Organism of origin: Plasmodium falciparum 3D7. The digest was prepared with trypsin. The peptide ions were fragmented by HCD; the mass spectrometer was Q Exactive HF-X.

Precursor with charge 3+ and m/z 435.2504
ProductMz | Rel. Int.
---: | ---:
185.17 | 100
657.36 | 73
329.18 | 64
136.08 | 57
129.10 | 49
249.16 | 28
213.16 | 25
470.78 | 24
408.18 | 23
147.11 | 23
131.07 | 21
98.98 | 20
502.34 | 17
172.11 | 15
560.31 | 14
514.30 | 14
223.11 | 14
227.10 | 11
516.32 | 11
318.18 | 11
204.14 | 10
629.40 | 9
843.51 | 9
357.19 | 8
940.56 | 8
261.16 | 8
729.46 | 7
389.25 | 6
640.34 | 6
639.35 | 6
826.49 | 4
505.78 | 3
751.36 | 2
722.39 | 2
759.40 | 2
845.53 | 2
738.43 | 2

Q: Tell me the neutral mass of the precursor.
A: 1302.729 Da, i.e. (m/z − 1.00728) × 3.

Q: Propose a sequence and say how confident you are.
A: IYSPNNILNKK [99%]

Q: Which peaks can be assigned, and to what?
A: 129.10 y1-H2O, 136.08 imm(Y), 147.11 y1, 249.16 a2, 389.25 y3, 470.78 y8^2, 502.34 y4, 505.78 y9-NH3^2, 514.30 y9^2, 729.46 y6, 826.49 y7-NH3, 843.51 y7, 940.56 y8

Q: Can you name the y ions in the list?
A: y1, y3, y4, y6, y7, y8 and y9.

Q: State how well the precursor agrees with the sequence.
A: That is an error of -0.2 ppm, since the calculated m/z is 435.2505.

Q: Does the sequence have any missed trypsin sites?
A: Yes; the enzyme missed 1, after K10.